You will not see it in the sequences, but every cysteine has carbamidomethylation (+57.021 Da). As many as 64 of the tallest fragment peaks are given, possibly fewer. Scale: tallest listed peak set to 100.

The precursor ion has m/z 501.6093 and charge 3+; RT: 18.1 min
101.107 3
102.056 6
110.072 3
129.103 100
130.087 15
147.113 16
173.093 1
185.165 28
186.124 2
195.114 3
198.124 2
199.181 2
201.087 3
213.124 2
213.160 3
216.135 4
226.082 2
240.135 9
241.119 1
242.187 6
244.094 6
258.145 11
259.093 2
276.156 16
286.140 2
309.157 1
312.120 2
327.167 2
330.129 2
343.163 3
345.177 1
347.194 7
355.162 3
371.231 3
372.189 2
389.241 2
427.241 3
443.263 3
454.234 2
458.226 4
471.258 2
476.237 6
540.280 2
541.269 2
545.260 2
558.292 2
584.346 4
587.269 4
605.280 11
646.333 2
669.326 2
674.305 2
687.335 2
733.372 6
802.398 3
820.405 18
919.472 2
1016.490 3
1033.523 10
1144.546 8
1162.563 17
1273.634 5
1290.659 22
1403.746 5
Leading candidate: VLKENVSKEEAEK, firm
Elemental formula: C64H111N17O24
Calculated monoisotopic mass: 1501.7988 Da
Precursor error: +4.8 ppm
Explained intensity: 88%
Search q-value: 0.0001
Residues whose order the peaks leave open: none
Annotation: 129.103 y1-H2O, 185.165 a2, 1290.659 y11, 820.405 y7, 1162.563 y10, 276.156 y2, 147.113 y1, 130.087 y1-NH3, 605.280 y5, 258.145 y2-H2O, 1033.523 y9, 1144.546 y10-H2O, 347.194 y3, 242.187 int. LK, 733.372 y6, 476.237 y4, 244.094 int. EN, 102.056 imm E, 1403.746 y12, 1273.634 y11-NH3, 216.135 int. SK, 458.226 y4-H2O, 587.269 y5-H2O, 584.346 b5, 343.163 int. ENV, 802.398 y7-H2O, 1016.490 y9-NH3, 371.231 int. LKE, 213.160 b2, 201.087 int. EA, 101.107 imm K, 919.472 y8, 327.167 int. SKE-H2O, 312.120 int. EEA-H2O, 372.189 int. KEN, 330.129 int. EEA, 226.082 int. EN-H2O, 471.258 int. KENV, 198.124 int. SK-H2O, 259.093 int. EE, 345.177 int. SKE, 173.093 int. EA-CO

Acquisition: Experimental condition: organism: Treponema sp. T19; material: cell pellet. Proteins were subjected to digestion with trypsin. What were the spectra measured on? Q Exactive.